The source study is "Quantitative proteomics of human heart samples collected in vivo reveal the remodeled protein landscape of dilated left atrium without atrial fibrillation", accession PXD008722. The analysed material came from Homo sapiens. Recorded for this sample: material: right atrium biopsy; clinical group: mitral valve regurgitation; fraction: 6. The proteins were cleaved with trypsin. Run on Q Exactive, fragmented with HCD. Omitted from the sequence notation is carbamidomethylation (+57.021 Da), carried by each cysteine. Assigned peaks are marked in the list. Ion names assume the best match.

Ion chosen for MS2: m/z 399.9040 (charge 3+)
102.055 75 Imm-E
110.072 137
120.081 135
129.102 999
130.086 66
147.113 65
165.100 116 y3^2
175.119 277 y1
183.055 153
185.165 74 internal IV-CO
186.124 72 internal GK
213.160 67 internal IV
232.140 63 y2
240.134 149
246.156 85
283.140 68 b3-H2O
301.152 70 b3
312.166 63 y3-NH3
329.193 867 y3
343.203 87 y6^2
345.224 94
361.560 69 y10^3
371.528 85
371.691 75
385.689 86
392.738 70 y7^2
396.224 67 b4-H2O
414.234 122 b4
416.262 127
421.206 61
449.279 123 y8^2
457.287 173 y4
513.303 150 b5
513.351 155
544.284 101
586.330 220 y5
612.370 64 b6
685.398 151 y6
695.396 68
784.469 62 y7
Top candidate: DGKIVVEKPGR - 99%
Precursor mass error: +2.0 ppm | Backbone bonds with an ion: 9 of 10 | Protein: Titin (TTN, Q8WZ42) | Species: Homo sapiens | Neutral mass: 1196.690 Da